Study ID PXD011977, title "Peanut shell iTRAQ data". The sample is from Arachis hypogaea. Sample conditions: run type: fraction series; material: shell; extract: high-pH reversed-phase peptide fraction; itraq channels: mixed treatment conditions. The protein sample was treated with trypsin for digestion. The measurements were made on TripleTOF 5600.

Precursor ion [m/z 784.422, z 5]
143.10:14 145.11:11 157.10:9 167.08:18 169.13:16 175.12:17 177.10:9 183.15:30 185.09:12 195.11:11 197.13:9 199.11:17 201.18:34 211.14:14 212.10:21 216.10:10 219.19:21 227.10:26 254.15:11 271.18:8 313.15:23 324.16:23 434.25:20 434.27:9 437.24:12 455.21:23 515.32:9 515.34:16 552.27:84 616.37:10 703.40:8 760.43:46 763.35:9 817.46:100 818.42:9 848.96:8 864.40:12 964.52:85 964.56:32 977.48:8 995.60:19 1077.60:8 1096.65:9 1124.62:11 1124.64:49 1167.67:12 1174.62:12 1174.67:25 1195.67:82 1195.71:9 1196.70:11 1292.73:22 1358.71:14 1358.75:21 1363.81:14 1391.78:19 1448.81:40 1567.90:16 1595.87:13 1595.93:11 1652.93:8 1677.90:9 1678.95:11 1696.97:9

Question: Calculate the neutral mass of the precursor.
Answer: From (m/z − 1.00728) × 5 we get 3917.074 Da.

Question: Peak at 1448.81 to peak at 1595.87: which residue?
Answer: Observed 147.06, residue mass 147.07, matched to phenylalanine (F).

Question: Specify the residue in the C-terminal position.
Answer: Arginine (R).

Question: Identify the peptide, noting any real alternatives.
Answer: {"(itraq8)-EK(itraq8)EEAPVGFTPPELDPNTPSPIFGGSTGGLLR": "99%"}

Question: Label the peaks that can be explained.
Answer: {"175.12": "y1", "515.34": "y5", "616.37": "y6", "703.40": "y7", "760.43": "y8", "817.46": "y9", "964.52": "y10", "1077.60": "y11", "1174.67": "y12", "1358.75": "y14", "434.25": "b1", "995.60": "b3", "1124.64": "b4", "1195.67": "b5", "1292.73": "b6", "1391.78": "b7", "1448.81": "b8", "1595.87": "b9", "1696.97": "b10", "848.96": "b10 2+", "1124.62": "b15 2+", "271.18": "y2-NH3", "1678.95": "b10-H2O", "1096.65": "a4", "157.10": "internal-VG", "169.13": "internal-PV-CO", "183.15": "internal-PI-CO", "185.09": "internal-PS", "197.13": "internal-PV", "199.11": "internal-TP", "211.14": "internal-PI", "212.10": "internal-PN", "216.10": "internal-NT", "254.15": "internal-PVG", "313.15": "internal-PNT", "437.24": "internal-PPEL", "455.21": "internal-PELD"}

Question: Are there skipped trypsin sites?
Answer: Yes; the enzyme missed 1, after K2.